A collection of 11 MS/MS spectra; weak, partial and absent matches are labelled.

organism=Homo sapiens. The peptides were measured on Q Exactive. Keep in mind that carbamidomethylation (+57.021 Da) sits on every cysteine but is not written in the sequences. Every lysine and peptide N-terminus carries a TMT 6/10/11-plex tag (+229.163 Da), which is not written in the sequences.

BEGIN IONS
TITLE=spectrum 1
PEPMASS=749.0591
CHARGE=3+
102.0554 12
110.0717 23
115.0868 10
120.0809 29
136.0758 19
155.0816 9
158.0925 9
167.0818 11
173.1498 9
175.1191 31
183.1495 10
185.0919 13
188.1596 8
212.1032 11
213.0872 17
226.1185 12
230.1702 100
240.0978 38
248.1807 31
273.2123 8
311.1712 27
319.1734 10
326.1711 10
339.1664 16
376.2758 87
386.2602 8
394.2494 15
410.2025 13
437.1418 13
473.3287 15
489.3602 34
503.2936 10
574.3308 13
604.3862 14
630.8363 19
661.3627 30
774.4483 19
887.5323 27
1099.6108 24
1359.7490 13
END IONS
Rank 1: KMS[Phospho]SSSPDLLSAALGSR
Confidence: low
Next best: KMSSSS[Phospho]PDLLSAALGSR, very low; KMSSS[Phospho]SPDLLSAALGSR, very low; KMSS[Phospho]SSPDLLSAALGSR, very low
These differ only in where the modification sits.
Identified fragments for the first candidate: cleaved tag (230.1702); y1 (175.1191); y7 (661.3627); y9 (887.5323); y11 (1099.6108); y8 (774.4483); b8-H3PO4^2 (630.8363); b3-H3PO4^2 (394.2494); y6 (574.3308); int(PDL) (326.1711); y5 (503.2936); y3 (319.1734); y1-NH3 (158.0925)

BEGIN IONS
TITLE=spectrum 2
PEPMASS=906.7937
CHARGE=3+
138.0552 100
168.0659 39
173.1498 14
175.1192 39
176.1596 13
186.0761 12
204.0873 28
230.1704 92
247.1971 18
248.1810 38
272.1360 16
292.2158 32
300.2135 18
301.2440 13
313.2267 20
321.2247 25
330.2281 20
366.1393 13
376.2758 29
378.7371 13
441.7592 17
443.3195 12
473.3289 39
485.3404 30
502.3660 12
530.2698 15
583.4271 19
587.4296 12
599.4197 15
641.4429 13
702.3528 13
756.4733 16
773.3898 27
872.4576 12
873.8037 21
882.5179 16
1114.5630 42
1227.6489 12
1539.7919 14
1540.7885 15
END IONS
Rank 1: no confident match

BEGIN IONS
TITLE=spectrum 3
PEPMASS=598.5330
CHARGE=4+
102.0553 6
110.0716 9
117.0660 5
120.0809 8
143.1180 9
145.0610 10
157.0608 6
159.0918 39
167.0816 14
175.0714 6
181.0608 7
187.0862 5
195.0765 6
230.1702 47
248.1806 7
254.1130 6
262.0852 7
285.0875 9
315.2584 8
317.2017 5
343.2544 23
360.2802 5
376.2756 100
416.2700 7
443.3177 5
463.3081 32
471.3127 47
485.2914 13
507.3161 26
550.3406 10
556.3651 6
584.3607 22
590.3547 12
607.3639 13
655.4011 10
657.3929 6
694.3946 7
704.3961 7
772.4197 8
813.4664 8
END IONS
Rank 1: LQWDGSSDLS[Phospho]PSDSGSSK
Confidence: low
Next best: LQWDGS[Phospho]SDLSPSDSGSSK, very low; LQWDGSS[Phospho]DLSPSDSGSSK, very low; LQWDGSSDLSPS[Phospho]DSGSSK, very low
These differ only in where the modification sits.
Identified fragments for the first candidate: y1 (376.2756); cleaved tag (230.1702); b2 (471.3127); W immonium (159.0918); y2 (463.3081); b1 (343.2544); y4 (607.3639); y3 (550.3406); int(GS) (145.0610); b4 (772.4197); a1 (315.2584); y5 (694.3946); b3 (657.3929); int(SS) (175.0714); int(SS-H2O) (157.0608); int(GS-CO) (117.0660); a2 (443.3177)

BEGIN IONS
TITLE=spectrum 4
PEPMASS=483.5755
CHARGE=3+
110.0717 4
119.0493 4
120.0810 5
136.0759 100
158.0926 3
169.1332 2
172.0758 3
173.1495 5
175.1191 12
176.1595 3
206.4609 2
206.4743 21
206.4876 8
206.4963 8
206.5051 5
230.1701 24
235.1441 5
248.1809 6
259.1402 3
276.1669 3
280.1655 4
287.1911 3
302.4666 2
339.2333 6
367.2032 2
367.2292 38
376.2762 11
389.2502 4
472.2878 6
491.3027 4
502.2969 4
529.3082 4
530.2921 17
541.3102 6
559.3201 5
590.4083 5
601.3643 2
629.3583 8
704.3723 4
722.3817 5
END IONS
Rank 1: HYVYST[Phospho]LTR
Confidence: medium
Next best: HYVYS[Phospho]TLTR, very low
These differ only in where the modification sits.
Identified fragments for the first candidate: Y immonium (136.0759); b1 (367.2292); cleaved tag (230.1701); b2 (530.2921); y1 (175.1191); b3 (629.3583); a1 (339.2333); y4-H3PO4 (472.2878); y5-H3PO4 (559.3201); y6-H3PO4 (722.3817); y5-H3PO4^2 (280.1655); H immonium (110.0717); a2 (502.2969); y3 (389.2502); y2 (276.1669); y1-NH3 (158.0926); y2-NH3 (259.1402); a3 (601.3643)

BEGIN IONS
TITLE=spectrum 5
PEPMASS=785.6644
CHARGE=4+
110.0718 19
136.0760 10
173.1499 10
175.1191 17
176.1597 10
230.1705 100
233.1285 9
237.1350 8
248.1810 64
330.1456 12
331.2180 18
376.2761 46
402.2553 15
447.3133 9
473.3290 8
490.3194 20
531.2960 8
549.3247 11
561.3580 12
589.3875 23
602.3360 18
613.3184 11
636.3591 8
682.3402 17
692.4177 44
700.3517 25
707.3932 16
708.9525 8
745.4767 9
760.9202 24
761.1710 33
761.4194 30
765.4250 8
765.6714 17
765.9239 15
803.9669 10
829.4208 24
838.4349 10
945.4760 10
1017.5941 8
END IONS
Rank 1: no peptide assigned

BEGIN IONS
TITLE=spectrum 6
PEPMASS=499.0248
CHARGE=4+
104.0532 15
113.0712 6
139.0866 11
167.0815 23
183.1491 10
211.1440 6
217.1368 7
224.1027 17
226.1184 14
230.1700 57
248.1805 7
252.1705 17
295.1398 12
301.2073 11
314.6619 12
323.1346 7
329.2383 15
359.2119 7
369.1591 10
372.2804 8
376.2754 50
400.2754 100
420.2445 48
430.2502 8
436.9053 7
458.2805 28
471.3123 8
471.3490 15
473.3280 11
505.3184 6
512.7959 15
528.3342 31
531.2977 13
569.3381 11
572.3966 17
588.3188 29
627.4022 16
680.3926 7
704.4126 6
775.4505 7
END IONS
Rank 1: AVAGVMITAS[Phospho]HNRK
Confidence: medium
Next best: AVAGVMIT[Phospho]ASHNRK, very low
These differ only in where the modification sits.
Identified fragments for the first candidate: b2 (400.2754); cleaved tag (230.1700); y1 (376.2754); b4 (528.3342); b5 (627.4022); y7-H3PO4^2 (512.7959); M immonium (104.0532); b1 (301.2073); y8-H3PO4^2 (569.3381); b3 (471.3123); a2 (372.2804)

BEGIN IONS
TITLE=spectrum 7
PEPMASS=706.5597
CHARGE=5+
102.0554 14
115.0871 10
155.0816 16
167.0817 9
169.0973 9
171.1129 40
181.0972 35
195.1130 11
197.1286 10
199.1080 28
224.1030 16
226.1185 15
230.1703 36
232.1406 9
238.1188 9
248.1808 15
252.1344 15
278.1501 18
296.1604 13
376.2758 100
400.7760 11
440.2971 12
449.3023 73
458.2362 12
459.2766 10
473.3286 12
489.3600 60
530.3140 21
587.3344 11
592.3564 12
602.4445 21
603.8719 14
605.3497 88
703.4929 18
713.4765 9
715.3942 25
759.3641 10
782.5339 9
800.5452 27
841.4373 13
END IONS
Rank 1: not identified

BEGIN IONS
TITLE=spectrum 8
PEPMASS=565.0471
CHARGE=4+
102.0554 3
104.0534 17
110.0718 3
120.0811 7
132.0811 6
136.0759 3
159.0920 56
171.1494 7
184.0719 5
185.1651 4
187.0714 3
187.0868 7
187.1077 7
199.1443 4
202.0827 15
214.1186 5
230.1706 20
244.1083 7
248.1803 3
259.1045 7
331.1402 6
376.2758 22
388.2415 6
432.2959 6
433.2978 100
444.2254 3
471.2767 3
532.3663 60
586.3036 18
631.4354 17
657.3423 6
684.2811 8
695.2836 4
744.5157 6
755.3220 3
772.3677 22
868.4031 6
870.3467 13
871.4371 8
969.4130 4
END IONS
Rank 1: SAT[Phospho]DADVVNSGWLVVGK via the M+1 peak
Confidence: fairly high
Next best: S[Phospho]ATDADVVNSGWLVVGK via the M+1 peak, very low
These differ only in where the modification sits.
Identified fragments for the first candidate: y2 (433.2978); y3 (532.3663); W immonium (159.0920); y1 (376.2758); b6-H3PO4 (772.3677); cleaved tag (230.1706); b4-H3PO4 (586.3036); y4 (631.4354); int(NS) (202.0827); b6 (870.3467); b4 (684.2811); b7-H3PO4 (871.4371); int(VV-CO) (171.1494); int(GW) (244.1083); int(NSG) (259.1045); b5-H3PO4 (657.3423); int(SGW) (331.1402); b2 (388.2415); y5 (744.5157); int(NS-H2O) (184.0719); int(VN) (214.1186); b7 (969.4130); int(VV) (199.1443); b3-H3PO4 (471.2767); int(DA) (187.0714); b5 (755.3220); int(SGWL) (444.2254)

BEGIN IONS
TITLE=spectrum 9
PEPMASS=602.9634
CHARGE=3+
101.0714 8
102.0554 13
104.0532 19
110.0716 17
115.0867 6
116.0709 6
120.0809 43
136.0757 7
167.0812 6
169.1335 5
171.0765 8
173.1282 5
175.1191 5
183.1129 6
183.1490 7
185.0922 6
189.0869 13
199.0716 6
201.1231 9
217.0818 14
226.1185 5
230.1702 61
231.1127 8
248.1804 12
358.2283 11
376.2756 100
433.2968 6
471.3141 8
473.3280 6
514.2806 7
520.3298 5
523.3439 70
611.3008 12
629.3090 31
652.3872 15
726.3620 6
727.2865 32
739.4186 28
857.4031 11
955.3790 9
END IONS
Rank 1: QS[Phospho]SDPMLSEFK
Confidence: low
Next best: QSS[Phospho]DPMLSEFK, low
These differ only in where the modification sits.
Identified fragments for the first candidate: y1 (376.2756); y2 (523.3439); cleaved tag (230.1702); F immonium (120.0809); b4 (727.2865); b4-H3PO4 (629.3090); y4 (739.4186); M immonium (104.0532); y3 (652.3872); int(SE) (217.0818); int(SE-CO) (189.0869); E immonium (102.0554); b6-H3PO4 (857.4031); b1 (358.2283); int(LS) (201.1231); b6 (955.3790); Q immonium (101.0714); b3-H3PO4 (514.2806); int(LS-H2O) (183.1129); int(SE-H2O) (199.0716); b5-H3PO4 (726.3620); int(LS-CO) (173.1282)

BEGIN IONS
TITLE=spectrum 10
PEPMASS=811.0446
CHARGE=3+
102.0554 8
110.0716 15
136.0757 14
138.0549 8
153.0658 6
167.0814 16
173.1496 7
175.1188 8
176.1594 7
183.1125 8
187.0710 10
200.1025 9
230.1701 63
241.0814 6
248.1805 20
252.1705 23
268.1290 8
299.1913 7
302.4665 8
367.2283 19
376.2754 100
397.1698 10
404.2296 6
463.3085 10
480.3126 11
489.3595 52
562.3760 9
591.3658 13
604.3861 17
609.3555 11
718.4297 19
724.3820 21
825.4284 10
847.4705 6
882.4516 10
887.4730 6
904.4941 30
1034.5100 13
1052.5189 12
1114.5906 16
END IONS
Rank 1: HIEDTGST[Phospho]PS[Phospho]IGENDLK
Confidence: medium
Next best: HIEDTGS[Phospho]TPS[Phospho]IGENDLK, very low; HIEDTGS[Phospho]T[Phospho]PSIGENDLK, very low
These differ only in where the modification sits.
Identified fragments for the first candidate: y1 (376.2754); cleaved tag (230.1701); y2 (489.3595); y6 (904.4941); b4 (724.3820); y4 (718.4297); b1 (367.2283); y3 (604.3861); H immonium (110.0716); b8-H3PO4 (1052.5189); b3 (609.3555); b2 (480.3126); int(GE) (187.0710); b6 (882.4516); b5 (825.4284); E immonium (102.0554); y5 (847.4705); y6-NH3 (887.4730)

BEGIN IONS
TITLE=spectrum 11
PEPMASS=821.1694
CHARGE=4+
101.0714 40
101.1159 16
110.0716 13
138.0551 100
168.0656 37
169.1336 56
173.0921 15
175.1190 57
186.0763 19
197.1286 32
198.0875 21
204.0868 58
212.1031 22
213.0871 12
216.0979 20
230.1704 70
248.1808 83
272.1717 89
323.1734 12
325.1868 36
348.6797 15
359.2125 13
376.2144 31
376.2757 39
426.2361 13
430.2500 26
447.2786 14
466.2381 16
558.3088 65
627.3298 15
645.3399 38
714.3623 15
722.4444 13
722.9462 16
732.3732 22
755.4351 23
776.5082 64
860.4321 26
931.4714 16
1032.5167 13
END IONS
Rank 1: no confident match